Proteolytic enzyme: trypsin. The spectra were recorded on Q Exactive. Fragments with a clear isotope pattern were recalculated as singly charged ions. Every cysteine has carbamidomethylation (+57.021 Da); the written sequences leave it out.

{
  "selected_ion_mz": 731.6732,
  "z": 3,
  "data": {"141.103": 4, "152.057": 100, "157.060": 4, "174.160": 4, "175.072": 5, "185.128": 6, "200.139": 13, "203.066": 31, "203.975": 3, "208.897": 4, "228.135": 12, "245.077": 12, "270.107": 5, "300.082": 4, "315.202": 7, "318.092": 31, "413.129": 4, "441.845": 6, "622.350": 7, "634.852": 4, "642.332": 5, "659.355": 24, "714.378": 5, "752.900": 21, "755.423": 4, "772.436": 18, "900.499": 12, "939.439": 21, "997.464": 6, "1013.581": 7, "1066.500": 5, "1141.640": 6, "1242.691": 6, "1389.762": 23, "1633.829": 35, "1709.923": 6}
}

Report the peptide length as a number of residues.
The peptide is 18 residues long.

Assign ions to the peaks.
300.082 = internal SDD-H2O | 318.092 = internal SDD | 413.129 = b4-H2O | 642.332 = y5-NH3 | 659.355 = y5 | 752.900 = y12^2 | 755.423 = y6-NH3 | 772.436 = y6 | 900.499 = y7 | 939.439 = y15^2 | 1013.581 = y8 | 1141.640 = y9 | 1242.691 = y10 | 1389.762 = y11 | 1633.829 = y13

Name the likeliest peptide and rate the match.
(ac)-ASDDEEDFTQLQINQNRK - 99%